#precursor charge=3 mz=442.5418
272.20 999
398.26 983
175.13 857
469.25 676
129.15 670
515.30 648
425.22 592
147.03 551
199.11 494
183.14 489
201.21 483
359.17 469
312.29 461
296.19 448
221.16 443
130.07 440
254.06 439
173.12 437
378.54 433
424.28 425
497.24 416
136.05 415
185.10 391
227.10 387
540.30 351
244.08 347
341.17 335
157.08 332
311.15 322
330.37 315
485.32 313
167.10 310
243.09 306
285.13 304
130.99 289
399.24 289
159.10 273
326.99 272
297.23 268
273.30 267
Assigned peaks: y1 175.13 | y2 272.20 | b6^2 341.17 | y3 359.17
Candidate: AS(+79.97)LLESSAAGSPR
Probability correct: 0.35
Competing matches: ASLLES(+79.97)SAAGSPR [0.30]; ASLLESS(+79.97)AAGSPR [0.25]
Too few site-determining ions to place the modification firmly.
From protein: A-kinase anchor protein 5 (Akap5, D3YVF0) | Organism: Mus musculus | Observed mass: 1324.604 Da

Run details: The sample comes from Mus musculus. The experiment used Orbitrap Fusion Lumos as its mass spectrometer. Fragment m/z values are accurate only to about 0.5.